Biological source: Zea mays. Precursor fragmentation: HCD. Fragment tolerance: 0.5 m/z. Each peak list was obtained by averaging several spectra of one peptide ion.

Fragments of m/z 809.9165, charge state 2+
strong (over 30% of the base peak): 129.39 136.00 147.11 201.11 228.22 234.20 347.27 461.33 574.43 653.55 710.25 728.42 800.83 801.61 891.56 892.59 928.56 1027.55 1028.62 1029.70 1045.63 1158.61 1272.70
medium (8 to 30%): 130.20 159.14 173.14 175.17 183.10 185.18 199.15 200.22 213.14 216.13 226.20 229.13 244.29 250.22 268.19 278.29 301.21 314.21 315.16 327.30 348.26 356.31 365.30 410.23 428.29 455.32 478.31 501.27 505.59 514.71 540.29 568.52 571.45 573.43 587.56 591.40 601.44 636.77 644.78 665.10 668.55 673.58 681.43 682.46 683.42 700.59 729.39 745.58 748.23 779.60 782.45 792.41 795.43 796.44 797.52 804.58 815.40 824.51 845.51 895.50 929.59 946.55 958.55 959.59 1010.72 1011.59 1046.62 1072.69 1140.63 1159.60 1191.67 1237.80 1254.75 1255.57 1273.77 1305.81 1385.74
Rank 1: EAINYHSMVLNISK
Confidence in the match: high
Modifications: none; Share of listed intensity explained: 51%; Bonds covered: 13 of 13; Order not fixed by the main ion series: none
Annotated peaks:
y1: 147.11
y2: 234.20
y3: 347.27
y4: 461.33
y5: 574.43
y6: 673.58
y7: 804.58
y8: 891.56
y9: 1028.62
y10: 1191.67
y11: 1305.81
y11 2+: 653.55
y13 2+: 745.58
b2: 201.11
b3: 314.21
b4: 428.29
b5: 591.40
b6: 728.42
b7: 815.40
b8: 946.55
b9: 1045.63
b10: 1158.61
b11: 1272.70
b12: 1385.74
b2-H2O: 183.10
b4-H2O: 410.23
b9-H2O: 1027.55
b10-H2O: 1140.63
a2: 173.14
y12 2+ or b6-H2O: 710.25
parent-H2O 2+: 800.83
imm. Y: 136.00
b6 isotope: 729.39
y8 isotope: 892.59
y9 isotope: 1029.70
b9 isotope: 1046.62
b10 isotope: 1159.60
b11 isotope: 1273.77